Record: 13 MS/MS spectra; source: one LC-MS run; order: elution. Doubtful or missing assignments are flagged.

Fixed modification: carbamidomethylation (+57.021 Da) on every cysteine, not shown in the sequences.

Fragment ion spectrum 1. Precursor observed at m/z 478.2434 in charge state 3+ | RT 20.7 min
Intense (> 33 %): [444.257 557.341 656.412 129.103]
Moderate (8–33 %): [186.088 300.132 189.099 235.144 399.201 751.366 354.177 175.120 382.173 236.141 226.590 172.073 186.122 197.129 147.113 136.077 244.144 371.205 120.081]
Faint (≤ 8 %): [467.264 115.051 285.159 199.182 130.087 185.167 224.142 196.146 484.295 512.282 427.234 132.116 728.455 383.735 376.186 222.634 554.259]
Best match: QLD(-18.01)ASGKPDSFTGK (confidence 30%); alternatively QLDAS(-18.01)GKPDSFTGK (confidence 5%)
Peak labels, taking the likeliest candidate: y1 at 147.113, y7 at 751.366, y7++ at 376.186, b6 at 554.259, y1-H2O at 129.103, y1-NH3 at 130.087, y2-H2O at 186.122, b2-H2O at 224.142, imm(F) at 120.081

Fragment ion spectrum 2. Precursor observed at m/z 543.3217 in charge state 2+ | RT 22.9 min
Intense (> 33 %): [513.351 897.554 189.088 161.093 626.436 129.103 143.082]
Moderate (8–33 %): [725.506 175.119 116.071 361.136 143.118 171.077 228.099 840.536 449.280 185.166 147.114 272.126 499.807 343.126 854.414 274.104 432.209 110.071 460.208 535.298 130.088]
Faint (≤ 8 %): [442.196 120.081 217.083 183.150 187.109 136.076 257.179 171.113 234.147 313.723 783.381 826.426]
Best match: STGDVLPIKR (confidence 99%)
Peak labels: y1 at 175.119, y4 at 513.351, y5 at 626.436, y5++ at 313.723, y6 at 725.506, y7 at 840.536, y8 at 897.554, y8++ at 449.280, y9++ at 499.807, b2 at 189.088, b4 at 361.136, b5 at 460.208, b2-H2O at 171.077, b3-H2O at 228.099, b4-H2O at 343.126, b5-H2O at 442.196, a2 at 161.093, a5 at 432.209, internal GDV at 272.126, internal TGD at 274.104

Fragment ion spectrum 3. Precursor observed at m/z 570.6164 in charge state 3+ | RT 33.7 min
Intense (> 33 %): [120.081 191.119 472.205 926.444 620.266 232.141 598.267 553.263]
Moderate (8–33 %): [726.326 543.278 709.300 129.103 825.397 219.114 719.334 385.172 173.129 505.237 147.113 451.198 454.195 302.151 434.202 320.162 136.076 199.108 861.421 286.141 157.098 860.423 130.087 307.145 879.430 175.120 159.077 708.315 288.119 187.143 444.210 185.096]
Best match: EKGGYEITIVDASN(+0.98)GR (confidence 90%)
Peak labels: y1 at 175.120, y2 at 232.141, y4 at 434.202, y5 at 505.237, y6 at 620.266, y7 at 719.334, b8-H2O at 860.423, imm(Y) at 136.076

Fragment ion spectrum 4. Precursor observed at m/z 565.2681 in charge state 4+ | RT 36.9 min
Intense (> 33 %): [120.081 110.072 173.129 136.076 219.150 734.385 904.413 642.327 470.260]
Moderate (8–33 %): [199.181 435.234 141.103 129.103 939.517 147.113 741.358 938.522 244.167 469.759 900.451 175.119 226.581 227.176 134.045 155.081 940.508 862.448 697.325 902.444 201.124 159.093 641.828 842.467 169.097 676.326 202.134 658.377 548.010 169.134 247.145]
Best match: APGETWHM(+15.99)VFSHQGEIPYR (confidence 55%); alternatively APGETW(+15.99)HMVFSHQGEIPYR (confidence 15%)
Peak labels, taking the likeliest candidate: y1 at 175.119, y3 at 435.234, y6 at 734.385, y7 at 862.448, y17+++ at 697.325, b2 at 169.097, a2 at 141.103, imm(H) at 110.072, imm(F) at 120.081, imm(Y) at 136.076, imm(W) at 159.093

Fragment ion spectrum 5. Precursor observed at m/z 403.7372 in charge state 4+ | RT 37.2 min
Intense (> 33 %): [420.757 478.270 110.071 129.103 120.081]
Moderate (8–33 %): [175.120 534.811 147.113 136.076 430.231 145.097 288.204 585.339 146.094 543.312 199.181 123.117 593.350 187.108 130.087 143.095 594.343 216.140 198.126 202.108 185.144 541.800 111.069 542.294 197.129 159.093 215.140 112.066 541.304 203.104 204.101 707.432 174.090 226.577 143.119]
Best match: DKSVLIDVRPEALR picked at isotope +1 (confidence 99%)
Peak labels: y1 at 175.120, y2 at 288.204, y5 at 585.339, y7++ at 420.757, y8++ at 478.270, y9++ at 534.811, b4 at 430.231, b5 at 543.312

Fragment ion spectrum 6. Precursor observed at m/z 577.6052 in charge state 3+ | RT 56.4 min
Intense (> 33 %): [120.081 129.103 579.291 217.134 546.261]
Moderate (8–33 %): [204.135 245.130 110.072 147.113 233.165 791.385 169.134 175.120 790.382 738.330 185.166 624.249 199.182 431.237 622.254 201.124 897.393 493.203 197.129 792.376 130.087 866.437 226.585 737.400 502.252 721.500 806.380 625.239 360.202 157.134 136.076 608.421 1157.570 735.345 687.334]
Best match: VPFISEDIALECEGK, carrying an aluminium ion in place of three protons (+23.958 Da) at an undetermined site (confidence 90%)
Peak labels: y1 at 147.113, y2 at 204.135, y4 at 493.203, y5 at 622.254, y6 at 735.345, y7 at 806.380, b2 at 197.129, y1-H2O at 129.103, y1-NH3 at 130.087, a2 at 169.134, imm(F) at 120.081

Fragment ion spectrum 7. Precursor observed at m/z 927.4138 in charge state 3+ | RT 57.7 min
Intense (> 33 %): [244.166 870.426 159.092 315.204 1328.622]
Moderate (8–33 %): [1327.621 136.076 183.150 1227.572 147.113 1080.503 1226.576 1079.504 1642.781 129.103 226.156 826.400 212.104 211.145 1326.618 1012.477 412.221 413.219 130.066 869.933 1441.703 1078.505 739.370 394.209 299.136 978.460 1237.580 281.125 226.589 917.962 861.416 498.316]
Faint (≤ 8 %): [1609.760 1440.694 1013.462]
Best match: YGANVD(-18.01)GYSPIYNENEWSASGDVYK (confidence 25%); alternatively YGANVDGYSPIYNE(-18.01)NEWSASGDVYK (confidence 5%)
Peak labels, taking the likeliest candidate: y1 at 147.113, y7 at 739.370, y8 at 826.400, y9 at 1012.477, y1-H2O at 129.103, imm(Y) at 136.076, imm(W) at 159.092

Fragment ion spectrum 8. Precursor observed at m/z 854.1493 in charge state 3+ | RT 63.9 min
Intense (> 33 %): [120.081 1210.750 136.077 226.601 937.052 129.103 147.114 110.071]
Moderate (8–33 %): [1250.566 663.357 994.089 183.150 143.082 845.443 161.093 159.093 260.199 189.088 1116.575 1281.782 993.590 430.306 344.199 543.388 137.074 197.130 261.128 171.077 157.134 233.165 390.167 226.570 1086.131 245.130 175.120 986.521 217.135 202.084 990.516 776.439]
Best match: STNSGQIGVLANHAPIATAVDIGILK (confidence 90%)
Peak labels: y1 at 147.114, y2 at 260.199, y4 at 430.306, y5 at 543.388, y12 at 1210.750, y13 at 1281.782, y19++ at 937.052, y20++ at 993.590, y22++ at 1086.131, b2 at 189.088, b4 at 390.167, y1-H2O at 129.103, b2-H2O at 171.077, a2 at 161.093, imm(H) at 110.071, y20++ M+1 at 994.089

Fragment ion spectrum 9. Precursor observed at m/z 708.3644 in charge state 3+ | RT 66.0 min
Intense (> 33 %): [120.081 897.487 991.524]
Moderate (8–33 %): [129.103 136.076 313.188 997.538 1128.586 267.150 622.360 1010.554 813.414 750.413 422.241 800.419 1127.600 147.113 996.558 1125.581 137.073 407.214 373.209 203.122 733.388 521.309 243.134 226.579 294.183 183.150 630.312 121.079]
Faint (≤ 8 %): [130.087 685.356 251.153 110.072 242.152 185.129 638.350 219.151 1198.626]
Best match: unknown

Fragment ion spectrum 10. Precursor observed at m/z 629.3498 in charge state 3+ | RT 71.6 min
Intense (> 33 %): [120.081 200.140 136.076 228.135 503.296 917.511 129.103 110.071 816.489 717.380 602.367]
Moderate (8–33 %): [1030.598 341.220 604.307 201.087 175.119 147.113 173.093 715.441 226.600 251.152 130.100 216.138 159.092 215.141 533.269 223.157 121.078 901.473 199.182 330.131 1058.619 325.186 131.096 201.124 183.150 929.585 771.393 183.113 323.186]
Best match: NILWSVGGGGASALVGGLTR picked at isotope +1 (confidence 90%)
Peak labels: y1 at 175.119, y5 at 503.296, y6 at 602.367, y7 at 715.441, b2 at 228.135, b3 at 341.220, a2 at 200.140, imm(W) at 159.092

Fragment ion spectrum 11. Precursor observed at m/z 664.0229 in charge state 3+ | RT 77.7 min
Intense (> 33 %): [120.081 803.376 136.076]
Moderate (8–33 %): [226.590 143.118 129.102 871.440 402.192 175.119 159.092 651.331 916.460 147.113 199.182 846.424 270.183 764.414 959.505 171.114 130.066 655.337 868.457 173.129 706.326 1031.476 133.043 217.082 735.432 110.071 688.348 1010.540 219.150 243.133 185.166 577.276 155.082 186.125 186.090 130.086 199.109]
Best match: WAM(+15.99)LAVTGIIIPECLER picked at isotope +2 (confidence 75%); alternatively W(+15.99)AMLAVTGIIIPECLER picked at isotope +2 (confidence 20%)
Peak labels, taking the likeliest candidate: y1 at 175.119, y4 at 577.276, y5 at 706.326, y6 at 803.376, y6++ at 402.192, y7 at 916.460, b6 at 688.348, b8 at 846.424, b9 at 959.505, imm(C(cam)) at 133.043, imm(W) at 159.092

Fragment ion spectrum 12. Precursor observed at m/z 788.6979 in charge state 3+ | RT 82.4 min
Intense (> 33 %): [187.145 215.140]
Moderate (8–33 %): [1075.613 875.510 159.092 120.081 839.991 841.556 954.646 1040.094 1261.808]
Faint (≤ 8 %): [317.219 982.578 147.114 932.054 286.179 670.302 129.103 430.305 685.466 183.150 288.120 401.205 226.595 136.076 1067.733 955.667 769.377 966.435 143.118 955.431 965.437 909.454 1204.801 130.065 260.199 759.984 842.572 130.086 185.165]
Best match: VLQMEDFMEDGIWVASSDYK picked at isotope +1 (confidence 60%)
Peak labels: y1 at 147.114, y6 at 670.302, y7 at 769.377, y1-H2O at 129.103, y1-NH3 at 130.086, a2 at 185.165, imm(F) at 120.081, imm(Y) at 136.076, imm(W) at 159.092

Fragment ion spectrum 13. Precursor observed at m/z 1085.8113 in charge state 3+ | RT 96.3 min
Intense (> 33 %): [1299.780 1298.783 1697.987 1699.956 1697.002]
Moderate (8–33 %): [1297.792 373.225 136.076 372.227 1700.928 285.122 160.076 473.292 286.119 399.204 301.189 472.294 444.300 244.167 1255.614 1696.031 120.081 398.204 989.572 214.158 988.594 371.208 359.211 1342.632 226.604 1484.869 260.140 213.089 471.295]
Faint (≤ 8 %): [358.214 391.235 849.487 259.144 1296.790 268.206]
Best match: MTYYEDLAEM(+15.99)YVGDDVSPDFYGWVFPK picked at isotope +2 (confidence 50%); alternatively M(+15.99)TYYEDLAEMYVGDDVSPDFYGWVFPK picked at isotope +2 (confidence 10%)
Peak labels, taking the likeliest candidate: y2 at 244.167, y3 at 391.235, y10 at 1255.614, y11 at 1342.632, y3-H2O at 373.225, y4-H2O at 472.294, imm(F) at 120.081, imm(Y) at 136.076

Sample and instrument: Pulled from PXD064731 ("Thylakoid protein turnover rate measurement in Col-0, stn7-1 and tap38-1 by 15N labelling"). Sample source (organism): Arabidopsis thaliana. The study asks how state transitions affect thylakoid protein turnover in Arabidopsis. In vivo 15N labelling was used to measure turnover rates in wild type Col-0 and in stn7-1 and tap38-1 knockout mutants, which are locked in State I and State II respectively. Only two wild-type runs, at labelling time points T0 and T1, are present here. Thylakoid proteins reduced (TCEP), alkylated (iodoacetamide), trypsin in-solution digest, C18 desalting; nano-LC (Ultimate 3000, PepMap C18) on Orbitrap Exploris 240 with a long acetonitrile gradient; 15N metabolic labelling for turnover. Conditions of this sample: strain: Col-0; genotype: wild type; treatment: 15N metabolic labelling. Protein digestion was performed with trypsin. Recorded with HCD fragmentation (instrument: Orbitrap Exploris 240).